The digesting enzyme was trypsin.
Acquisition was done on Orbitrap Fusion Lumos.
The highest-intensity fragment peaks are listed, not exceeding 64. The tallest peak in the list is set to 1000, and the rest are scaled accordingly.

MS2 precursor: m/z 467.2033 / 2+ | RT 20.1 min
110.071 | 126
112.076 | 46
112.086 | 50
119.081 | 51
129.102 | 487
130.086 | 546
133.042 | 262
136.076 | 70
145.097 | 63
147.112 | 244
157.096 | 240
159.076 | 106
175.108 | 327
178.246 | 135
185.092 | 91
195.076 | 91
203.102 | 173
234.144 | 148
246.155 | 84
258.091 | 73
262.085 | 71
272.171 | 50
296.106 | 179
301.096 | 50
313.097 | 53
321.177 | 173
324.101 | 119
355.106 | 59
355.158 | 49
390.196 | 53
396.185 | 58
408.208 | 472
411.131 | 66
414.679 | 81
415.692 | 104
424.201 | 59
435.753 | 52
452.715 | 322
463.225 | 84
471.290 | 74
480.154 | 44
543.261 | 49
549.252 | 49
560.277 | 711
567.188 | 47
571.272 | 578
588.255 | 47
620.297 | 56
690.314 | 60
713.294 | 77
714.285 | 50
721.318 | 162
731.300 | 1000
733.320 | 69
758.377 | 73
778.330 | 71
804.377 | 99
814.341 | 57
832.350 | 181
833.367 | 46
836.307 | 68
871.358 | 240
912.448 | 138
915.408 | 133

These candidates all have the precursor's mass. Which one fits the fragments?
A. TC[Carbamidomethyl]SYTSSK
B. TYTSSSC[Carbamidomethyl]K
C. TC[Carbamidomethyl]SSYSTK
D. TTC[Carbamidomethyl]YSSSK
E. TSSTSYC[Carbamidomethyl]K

Choice D (TTC[Carbamidomethyl]YSSSK). In terms of matched b and y ions, the counts are 5 for A, 2 for B, 3 for C, 8 for D and 2 for E.

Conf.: confident, 99%
Annotation:
mz,ion
129.10,y1-H2O
130.09,y1-NH3
133.04,Imm-C(cam)
136.08,Imm-Y
147.11,y1
175.11,a2
185.09,b2-H2O
203.10,b2
234.14,y2
262.09,internal TC[Carbamidomethyl]
296.11,internal C[Carbamidomethyl]Y-CO
321.18,y3
324.10,internal C[Carbamidomethyl]Y
390.20,y4-H2O
408.21,y4
411.13,internal C[Carbamidomethyl]YS
571.27,y5
713.29,y6-H2O
731.30,y6
814.34,y7-H2O
832.35,y7